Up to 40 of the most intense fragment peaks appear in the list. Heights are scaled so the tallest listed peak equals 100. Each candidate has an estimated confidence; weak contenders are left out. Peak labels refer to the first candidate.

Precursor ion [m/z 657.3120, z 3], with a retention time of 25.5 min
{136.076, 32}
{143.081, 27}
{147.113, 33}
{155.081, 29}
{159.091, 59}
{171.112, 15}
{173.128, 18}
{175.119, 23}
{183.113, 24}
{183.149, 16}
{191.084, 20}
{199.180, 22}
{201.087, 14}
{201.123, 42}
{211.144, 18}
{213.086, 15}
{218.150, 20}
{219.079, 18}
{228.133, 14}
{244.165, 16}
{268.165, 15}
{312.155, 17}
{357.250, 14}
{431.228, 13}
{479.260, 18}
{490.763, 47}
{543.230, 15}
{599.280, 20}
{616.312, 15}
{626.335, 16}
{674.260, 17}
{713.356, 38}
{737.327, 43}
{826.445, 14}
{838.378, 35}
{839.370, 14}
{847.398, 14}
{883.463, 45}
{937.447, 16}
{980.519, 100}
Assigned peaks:
ion	m/z
y1	147.11
y2	218.15
y6	737.33
y7	838.38
y8	937.45
b8	847.40
y2-17	201.12
internal-PDV	312.16
imm. W	159.09
ID: FPDVPGFSWVTPC(cys)ISAK
Match confidence: 0.35
Could also be: none of these (0.65)
Observed mass: 1968.914 Da

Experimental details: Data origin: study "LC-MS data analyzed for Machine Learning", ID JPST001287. This sample is of Mus musculus origin. Liver homogenized in phase-transfer surfactant, reduced (TCEP), alkylated (iodoacetamide), digested with trypsin and Lys-C, StageTip C18 desalted; optional light/heavy dimethyl labelling; nanoLC (EASY-nLC 1000, C18) with Q Exactive MS/MS. Conditions of this sample: strain: C57BL/6; material: liver; health: healthy adult male; extract: tryptic and Lys-C peptides. Protease for the digest: trypsin. Instrument used: Q Exactive.